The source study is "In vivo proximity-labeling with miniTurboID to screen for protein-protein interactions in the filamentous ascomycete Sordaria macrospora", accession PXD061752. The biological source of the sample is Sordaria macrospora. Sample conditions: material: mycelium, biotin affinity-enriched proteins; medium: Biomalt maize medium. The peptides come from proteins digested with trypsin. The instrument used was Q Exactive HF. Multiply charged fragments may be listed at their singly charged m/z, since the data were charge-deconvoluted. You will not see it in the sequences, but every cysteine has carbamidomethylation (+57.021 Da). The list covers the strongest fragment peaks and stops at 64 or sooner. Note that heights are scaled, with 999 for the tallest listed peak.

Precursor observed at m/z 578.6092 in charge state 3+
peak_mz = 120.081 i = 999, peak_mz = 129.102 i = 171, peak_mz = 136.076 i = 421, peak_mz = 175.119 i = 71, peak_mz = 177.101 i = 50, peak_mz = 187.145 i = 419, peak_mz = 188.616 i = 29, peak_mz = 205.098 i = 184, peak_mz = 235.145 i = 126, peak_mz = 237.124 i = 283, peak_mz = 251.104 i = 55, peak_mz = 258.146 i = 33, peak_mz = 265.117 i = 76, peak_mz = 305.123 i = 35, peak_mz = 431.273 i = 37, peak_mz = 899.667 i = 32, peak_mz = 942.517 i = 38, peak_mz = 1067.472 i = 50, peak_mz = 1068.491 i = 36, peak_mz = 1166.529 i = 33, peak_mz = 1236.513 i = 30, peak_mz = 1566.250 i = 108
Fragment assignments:
* 175.12 = y1 +R
* 431.27 = y3 +QK
* 1067.47 = y8
* 1166.53 = y9 +V
* 205.10 = b2 +FG
* 177.10 = a2
* 237.12 = TY-CO internal
* 258.15 = GVT internal
* 265.12 = TY internal
* 120.08 = Imm-F
* 136.08 = Imm-Y
Assignment: FGVTYVDYENDQKR
Chance of being right: 90%
Not ruled out: -
Precursor mass error: +0.1 ppm
Backbone bonds with an ion: 5 of 13
Taxon: Sordaria macrospora